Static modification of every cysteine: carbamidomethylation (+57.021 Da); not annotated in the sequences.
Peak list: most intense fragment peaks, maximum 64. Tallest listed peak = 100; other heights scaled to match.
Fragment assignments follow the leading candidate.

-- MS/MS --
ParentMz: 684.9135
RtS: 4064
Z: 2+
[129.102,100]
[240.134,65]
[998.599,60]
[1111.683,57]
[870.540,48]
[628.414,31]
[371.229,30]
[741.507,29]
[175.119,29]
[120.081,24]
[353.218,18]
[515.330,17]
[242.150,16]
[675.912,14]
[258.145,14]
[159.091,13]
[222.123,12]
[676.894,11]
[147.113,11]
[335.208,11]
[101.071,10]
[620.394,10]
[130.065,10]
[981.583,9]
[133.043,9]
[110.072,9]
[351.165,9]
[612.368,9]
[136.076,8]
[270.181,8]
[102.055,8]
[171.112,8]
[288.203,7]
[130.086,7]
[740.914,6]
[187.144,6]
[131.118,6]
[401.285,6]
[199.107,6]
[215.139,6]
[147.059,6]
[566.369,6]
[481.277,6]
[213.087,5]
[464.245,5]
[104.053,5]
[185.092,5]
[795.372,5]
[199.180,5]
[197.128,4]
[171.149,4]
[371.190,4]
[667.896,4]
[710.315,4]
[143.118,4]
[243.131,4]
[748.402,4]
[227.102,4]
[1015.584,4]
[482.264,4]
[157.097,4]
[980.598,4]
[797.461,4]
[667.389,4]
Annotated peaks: 101.071 = imm Q | 102.055 = a1 | 175.119 = y1 | 240.134 = b2-H2O | 242.150 = int(LQ) | 258.145 = b2 | 288.203 = y2 | 353.218 = b3-H2O | 371.190 = int(LQE) | 371.229 = b3 | 401.285 = y3 | 481.277 = b4-H2O | 482.264 = b4-NH3 | 515.330 = y4 | 620.394 = y10^2 | 628.414 = y5 | 675.912 = p-H2O^2 | 870.540 = y7 | 980.598 = y8-H2O | 998.599 = y8 | 1111.683 = y9
Plausible peptides:
#1 EKLQEILNLLR, 0.99
Modifications: none | Intensity explained: 52% | Bond coverage: 9 of 10 | Species: Homo sapiens

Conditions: Species sampled: Homo sapiens. Sample conditions: material: ejaculated spermatozoa. Cleaved with trypsin. Method used for fragmentation: HCD.